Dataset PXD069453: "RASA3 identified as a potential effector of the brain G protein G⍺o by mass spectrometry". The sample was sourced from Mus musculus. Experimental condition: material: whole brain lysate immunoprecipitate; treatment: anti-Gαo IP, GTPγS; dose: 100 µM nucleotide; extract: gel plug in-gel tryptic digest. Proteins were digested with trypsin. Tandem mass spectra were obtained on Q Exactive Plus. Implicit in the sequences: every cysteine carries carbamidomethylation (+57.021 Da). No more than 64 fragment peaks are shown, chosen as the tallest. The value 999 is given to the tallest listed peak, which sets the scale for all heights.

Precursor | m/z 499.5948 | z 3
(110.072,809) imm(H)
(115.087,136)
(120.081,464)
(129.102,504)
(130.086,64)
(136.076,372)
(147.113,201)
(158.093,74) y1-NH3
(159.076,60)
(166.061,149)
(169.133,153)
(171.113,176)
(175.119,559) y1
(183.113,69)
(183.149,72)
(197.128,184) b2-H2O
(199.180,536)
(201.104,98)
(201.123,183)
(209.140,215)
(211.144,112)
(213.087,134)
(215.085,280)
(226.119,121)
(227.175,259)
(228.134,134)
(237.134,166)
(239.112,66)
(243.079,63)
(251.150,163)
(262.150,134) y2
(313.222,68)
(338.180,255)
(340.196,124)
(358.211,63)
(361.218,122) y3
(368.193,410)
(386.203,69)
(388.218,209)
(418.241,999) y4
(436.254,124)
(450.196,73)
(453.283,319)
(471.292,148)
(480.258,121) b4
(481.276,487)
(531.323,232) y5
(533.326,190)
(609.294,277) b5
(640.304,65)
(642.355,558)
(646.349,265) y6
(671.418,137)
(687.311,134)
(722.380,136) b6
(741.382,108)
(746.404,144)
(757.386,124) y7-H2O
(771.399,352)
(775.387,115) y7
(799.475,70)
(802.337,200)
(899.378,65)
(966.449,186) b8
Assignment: ITHQELEDLGVSR
Estimated probability: 0.99
PTMs: none; Chemical formula: C63H105N19O23; Intensity explained: 32%; Protein's organism: Mus musculus